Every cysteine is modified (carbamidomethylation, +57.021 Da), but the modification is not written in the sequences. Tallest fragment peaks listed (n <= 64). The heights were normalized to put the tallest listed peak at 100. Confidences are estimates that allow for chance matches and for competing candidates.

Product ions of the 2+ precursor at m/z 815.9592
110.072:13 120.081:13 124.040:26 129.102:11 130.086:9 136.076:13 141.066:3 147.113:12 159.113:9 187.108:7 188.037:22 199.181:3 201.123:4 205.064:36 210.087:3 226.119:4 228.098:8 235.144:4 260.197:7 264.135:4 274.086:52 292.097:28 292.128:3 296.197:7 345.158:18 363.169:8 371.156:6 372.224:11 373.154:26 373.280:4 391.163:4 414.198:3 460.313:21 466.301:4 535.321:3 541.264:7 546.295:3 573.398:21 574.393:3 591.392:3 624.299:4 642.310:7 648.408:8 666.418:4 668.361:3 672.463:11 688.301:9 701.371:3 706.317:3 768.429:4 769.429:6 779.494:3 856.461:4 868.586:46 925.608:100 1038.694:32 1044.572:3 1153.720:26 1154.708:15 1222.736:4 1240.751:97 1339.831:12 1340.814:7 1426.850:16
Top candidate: GM[+15.9949]SVSDLGPVVLSLLK
Confidence in the match: firm, 99%
Mods: oxidation on M2
Calculated monoisotopic mass: 1629.9011 Da
Precursor error: +1.7 ppm
Explained intensity: 73%
From protein: NmrA-like family domain-containing protein 1 (NMRAL1, Q9HBL8)
Location: 187-202
Protein's organism: Homo sapiens
Measured neutral mass: 1629.904 Da
Stretches of unproven order: G1-M2, P9-V10
Peaks accounted for:
y1 147.11
y2 260.20
y3 373.28
y4 460.31
y5 573.40
y6 672.46
y8 868.59
y9 925.61
y10 1038.69
y11 1153.72
y12 1240.75
y13 1339.83
y14 1426.85
b2 205.06
b3 292.10
b4 391.16
y1-H2O 129.10
y1-NH3 130.09
y12-H2O 1222.74
b2-CH4SO 141.07
b3-CH4SO 228.10
b3-H2O 274.09
b4-H2O 373.15
b5-CH4SO 414.20
b7-CH4SO 642.31
b7-H2O 688.30
a4 363.17
internal SV-CO 159.11
internal SV 187.11
internal LS 201.12
internal PVV 296.20

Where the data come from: Species of origin: Homo sapiens. Spectra were acquired by HCD fragmentation.